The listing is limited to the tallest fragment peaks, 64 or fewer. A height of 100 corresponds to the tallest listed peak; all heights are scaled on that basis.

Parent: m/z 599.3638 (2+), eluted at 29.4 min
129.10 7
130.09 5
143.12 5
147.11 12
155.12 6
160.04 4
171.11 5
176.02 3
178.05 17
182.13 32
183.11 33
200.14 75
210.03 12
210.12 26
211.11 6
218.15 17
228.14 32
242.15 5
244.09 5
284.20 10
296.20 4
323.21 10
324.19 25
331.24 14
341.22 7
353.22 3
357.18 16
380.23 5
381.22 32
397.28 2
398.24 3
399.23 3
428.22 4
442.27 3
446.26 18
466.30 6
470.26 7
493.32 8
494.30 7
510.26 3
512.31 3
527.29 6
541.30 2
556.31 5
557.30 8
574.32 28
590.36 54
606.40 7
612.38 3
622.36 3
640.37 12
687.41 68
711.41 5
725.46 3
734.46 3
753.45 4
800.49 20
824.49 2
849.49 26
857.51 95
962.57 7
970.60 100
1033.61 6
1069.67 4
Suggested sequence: QVLGLLQDIAK - 0.99
PTMs: none; Theoretical neutral mass: 1196.7129 Da; Explained intensity: 82%; Bond coverage: 10 of 10; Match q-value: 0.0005; Protein match: Chaperone protein HtpG (HtpG, Q1PZN3); Protein positions: 346-356; Precursor neutral mass: 1196.713 Da; Order taken from the database: none
Labelled peaks:
129.10 7 y1-H2O
130.09 5 y1-NH3
143.12 5 internal-LG-CO
147.11 12 y1
155.12 6 n/a
160.04 4 n/a
171.11 5 internal-LG
176.02 3 n/a
178.05 17 n/a
182.13 32 n/a
183.11 33 n/a
200.14 75 a2
210.03 12 n/a
210.12 26 b2-H2O
211.11 6 b2-NH3
218.15 17 y2
228.14 32 b2
242.15 5 internal-LQ
244.09 5 internal-QD
284.20 10 internal-LGL
296.20 4 n/a
323.21 10 b3-H2O
324.19 25 b3-NH3
331.24 14 y3
341.22 7 b3
353.22 3 n/a
357.18 16 internal-LQD
380.23 5 b4-H2O
381.22 32 b4-NH3
397.28 2 internal-LGLL
398.24 3 b4
399.23 3 n/a
428.22 4 internal-QDIA
442.27 3 n/a
446.26 18 y4
466.30 6 n/a
470.26 7 internal-LLQD
493.32 8 b5-H2O
494.30 7 b5-NH3
510.26 3 n/a
512.31 3 n/a
527.29 6 n/a
541.30 2 n/a
556.31 5 y5-H2O
557.30 8 y5-NH3
574.32 28 y5
590.36 54 precursor-H2O²⁺
606.40 7 b6-H2O
612.38 3 n/a
622.36 3 n/a
640.37 12 n/a
687.41 68 y6
711.41 5 n/a
725.46 3 n/a
734.46 3 b7-H2O
753.45 4 n/a
800.49 20 y7
824.49 2 n/a
849.49 26 b8-H2O
857.51 95 y8
962.57 7 b9-H2O
970.60 100 y9
1033.61 6 b10-H2O
1069.67 4 y10

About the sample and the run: The sample is from Candidatus Kuenenia stuttgartensis. Recorded for this sample: run type: fraction series; strain: CSTR1; material: cell extract; extract: size exclusion fraction F17 (0.5 mL); fraction: F17. The proteins had been digested by trypsin. The mass spectrometer used was Orbitrap Fusion, with HCD as the fragmentation method.